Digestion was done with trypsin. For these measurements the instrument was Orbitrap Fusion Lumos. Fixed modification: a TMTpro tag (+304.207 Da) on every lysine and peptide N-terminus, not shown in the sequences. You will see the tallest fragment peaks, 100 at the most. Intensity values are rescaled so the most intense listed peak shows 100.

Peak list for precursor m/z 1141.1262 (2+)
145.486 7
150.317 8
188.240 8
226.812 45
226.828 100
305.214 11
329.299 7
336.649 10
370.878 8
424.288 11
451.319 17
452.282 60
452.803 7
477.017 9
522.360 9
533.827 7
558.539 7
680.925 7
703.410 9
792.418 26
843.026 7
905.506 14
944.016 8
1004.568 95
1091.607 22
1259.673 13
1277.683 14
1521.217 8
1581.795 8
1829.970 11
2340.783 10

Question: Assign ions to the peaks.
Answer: 451.319 -> y1; 522.360 -> y2; 1829.970 -> y14; 452.282 -> b1; 792.418 -> b4; 905.506 -> b5; 1004.568 -> b6; 1091.607 -> b7; 1277.683 -> b8; 1259.673 -> b8-H2O; 424.288 -> a1; 305.214 -> intact tag

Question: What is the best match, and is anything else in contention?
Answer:
  FPQDIVSWPGQEAAK, near certain, 99%

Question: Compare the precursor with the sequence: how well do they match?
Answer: The error is -0.9 ppm, given a calculated m/z of 1141.1273.

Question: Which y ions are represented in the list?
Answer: y1, y2 and y14.

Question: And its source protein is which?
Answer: Phosphatidylglycerol--prolipoprotein diacylglyceryl transferase (lgt, P60967), residues 167 to 181.